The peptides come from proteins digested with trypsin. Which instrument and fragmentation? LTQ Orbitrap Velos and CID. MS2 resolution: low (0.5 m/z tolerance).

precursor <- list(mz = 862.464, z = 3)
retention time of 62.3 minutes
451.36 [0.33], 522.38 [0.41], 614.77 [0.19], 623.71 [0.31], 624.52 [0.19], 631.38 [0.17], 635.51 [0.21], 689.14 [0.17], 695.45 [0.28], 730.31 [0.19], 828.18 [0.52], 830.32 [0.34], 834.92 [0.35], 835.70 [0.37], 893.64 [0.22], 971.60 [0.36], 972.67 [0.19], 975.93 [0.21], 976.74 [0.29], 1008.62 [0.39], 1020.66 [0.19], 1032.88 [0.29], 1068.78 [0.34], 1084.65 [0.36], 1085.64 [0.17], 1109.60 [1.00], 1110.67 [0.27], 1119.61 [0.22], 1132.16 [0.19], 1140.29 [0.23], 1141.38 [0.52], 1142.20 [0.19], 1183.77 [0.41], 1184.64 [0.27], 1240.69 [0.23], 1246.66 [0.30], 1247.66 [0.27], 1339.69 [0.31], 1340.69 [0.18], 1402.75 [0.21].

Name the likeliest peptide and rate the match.
[iTRAQ8plex]-AM[Oxidation]GDYLIVGVHTDEEIAK[iTRAQ8plex] (confidence 99%)

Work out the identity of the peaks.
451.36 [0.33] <y1>, 522.38 [0.41] <y2>, 614.77 [0.19] <?>, 623.71 [0.31] <?>, 624.52 [0.19] <?>, 631.38 [0.17] <y14 3+>, 635.51 [0.21] <y3>, 689.14 [0.17] <?>, 695.45 [0.28] <b4>, 730.31 [0.19] <?>, 828.18 [0.52] <?>, 830.32 [0.34] <?>, 834.92 [0.35] <?>, 835.70 [0.37] <?>, 893.64 [0.22] <y5>, 971.60 [0.36] <b6>, 972.67 [0.19] <b6 iso1>, 975.93 [0.21] <b15 2+>, 976.74 [0.29] <?>, 1008.62 [0.39] <y6>, 1020.66 [0.19] <?>, 1032.88 [0.29] <b16 2+>, 1068.78 [0.34] <?>, 1084.65 [0.36] <b7>, 1085.64 [0.17] <b7 iso1>, 1109.60 [1.00] <y7>, 1110.67 [0.27] <y7 iso1>, 1119.61 [0.22] <?>, 1132.16 [0.19] <?>, 1140.29 [0.23] <?>, 1141.38 [0.52] <?>, 1142.20 [0.19] <?>, 1183.77 [0.41] <b8>, 1184.64 [0.27] <b8 iso1>, 1240.69 [0.23] <b9>, 1246.66 [0.30] <y8>, 1247.66 [0.27] <y8 iso1>, 1339.69 [0.31] <b10>, 1340.69 [0.18] <b10 iso1>, 1402.75 [0.21] <y10>.

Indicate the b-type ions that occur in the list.
b4, b6, b7, b8, b9, b10, b15 and b16.